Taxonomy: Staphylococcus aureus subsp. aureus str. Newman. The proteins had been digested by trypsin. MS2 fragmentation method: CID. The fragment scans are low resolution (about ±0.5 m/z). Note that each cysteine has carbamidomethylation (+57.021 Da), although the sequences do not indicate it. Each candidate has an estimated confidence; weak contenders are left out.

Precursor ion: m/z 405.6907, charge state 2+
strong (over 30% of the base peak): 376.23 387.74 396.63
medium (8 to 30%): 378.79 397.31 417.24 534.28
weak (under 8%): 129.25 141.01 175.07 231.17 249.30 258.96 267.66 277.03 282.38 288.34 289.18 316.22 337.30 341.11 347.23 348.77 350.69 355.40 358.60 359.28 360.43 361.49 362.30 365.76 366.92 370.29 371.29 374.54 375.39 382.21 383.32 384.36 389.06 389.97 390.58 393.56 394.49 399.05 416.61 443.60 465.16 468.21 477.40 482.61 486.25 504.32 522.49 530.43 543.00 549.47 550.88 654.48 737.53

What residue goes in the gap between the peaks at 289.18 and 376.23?
Difference 87.05, in line with serine (S) (residue mass 87.03).

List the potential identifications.
EFGTSNR (prob. 99%)

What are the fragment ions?
267.66 [y5++], 277.03 [b2], 289.18 [y2], 376.23 [y3], 396.63 [p-H2O++], 417.24 [b4-H2O], 477.40 [y4], 504.32 [b5-H2O], 534.28 [y5]